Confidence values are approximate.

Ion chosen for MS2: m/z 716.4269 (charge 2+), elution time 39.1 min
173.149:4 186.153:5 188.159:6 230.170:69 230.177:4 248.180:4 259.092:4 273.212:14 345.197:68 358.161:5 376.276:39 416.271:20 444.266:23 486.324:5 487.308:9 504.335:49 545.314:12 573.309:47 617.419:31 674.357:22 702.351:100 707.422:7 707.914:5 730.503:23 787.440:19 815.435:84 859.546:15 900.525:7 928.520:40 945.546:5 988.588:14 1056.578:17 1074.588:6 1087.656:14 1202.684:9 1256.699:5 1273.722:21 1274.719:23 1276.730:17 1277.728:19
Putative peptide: (tmt)-DVEELIQK(tmt)
How sure: 0.99
Modifications: a TMT 6/10/11-plex tag on the N-terminus and a TMT 6/10/11-plex tag on K8 | Calculated mass: 1430.8386 Da | Error: +0.4 ppm | Bond coverage: 7 of 7 | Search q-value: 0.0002
Fragment matches: 230.170 [whole tag]; 259.092 [EE internal]; 345.197 [b1]; 358.161 [VEE internal]; 376.276 [y1]; 416.271 [a2]; 444.266 [b2]; 486.324 [y2-H2O]; 487.308 [y2-NH3]; 504.335 [y2]; 545.314 [a3]; 573.309 [b3]; 617.419 [y3]; 674.357 [a4]; 702.351 [b4]; 707.422 [parent-H2O++]; 707.914 [parent-NH3++]; 730.503 [y4]; 787.440 [a5]; 815.435 [b5]; 859.546 [y5]; 900.525 [a6]; 928.520 [b6]; 988.588 [y6]; 1056.578 [b7]; 1087.656 [y7]

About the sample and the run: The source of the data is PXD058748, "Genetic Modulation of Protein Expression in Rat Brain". The sample was taken from Rattus norvegicus. Digestion: trypsin. Recorded with HCD fragmentation (instrument: Orbitrap Fusion).